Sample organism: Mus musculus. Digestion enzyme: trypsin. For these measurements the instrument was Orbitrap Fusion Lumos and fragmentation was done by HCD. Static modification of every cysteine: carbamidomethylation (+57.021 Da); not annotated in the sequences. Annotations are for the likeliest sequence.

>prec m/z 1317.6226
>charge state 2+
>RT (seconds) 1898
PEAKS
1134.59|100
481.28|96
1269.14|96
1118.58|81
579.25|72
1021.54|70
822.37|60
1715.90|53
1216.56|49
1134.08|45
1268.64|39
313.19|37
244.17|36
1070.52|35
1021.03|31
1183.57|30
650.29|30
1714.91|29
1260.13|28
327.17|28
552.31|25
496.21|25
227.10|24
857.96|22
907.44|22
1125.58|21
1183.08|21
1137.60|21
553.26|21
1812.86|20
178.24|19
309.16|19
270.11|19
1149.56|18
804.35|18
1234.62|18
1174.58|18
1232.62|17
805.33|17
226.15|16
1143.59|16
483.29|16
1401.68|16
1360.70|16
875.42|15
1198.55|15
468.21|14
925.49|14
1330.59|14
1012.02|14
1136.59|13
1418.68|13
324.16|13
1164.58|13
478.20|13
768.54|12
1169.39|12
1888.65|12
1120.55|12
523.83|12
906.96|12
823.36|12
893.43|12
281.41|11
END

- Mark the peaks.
  244.17: y2, 579.25: y5, 650.29: y6, 893.43: y9, 1216.56: y12, 1330.59: y13, 906.96: y18++, 1183.08: y23++, 270.11: b3, 496.21: b5, 822.37: b8, 1418.68: b14, 1812.86: b18, 226.15: y2-H2O, 313.19: y3-H3PO4, 481.28: y5-H3PO4, 552.31: y6-H3PO4, 1021.54: y11-H3PO4, 1118.58: y12-H3PO4, 1198.55: y12-H2O, 1232.62: y13-H3PO4, 1360.70: y14-H3PO4, 1714.91: y18-H3PO4, 857.96: y18-H3PO4++, 1021.03: y21-H3PO4++, 1134.08: y23-H3PO4++, 1174.58: y23-NH3++, 478.20: b5-H2O, 804.35: b8-H2O, 805.33: b8-NH3, 1401.68: b14-NH3, 468.21: a5, 1268.64: prec-H3PO4++, 227.10: int. PE, 309.16: int. NPP, 324.16: int. PEP, 327.17: int. PTQ, 483.29: int. PGTVK, 553.26: int. PEPTQ, 1134.59: y23-H3PO4++ isotope, 1269.14: prec-H3PO4++ isotope

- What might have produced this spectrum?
  GPDPEPTQPGTVKNPPEAATAPAS[Phospho]PK
Estimated confidence: 99%

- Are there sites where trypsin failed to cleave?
  The missed-cleavage count is 1, with no cut after K13.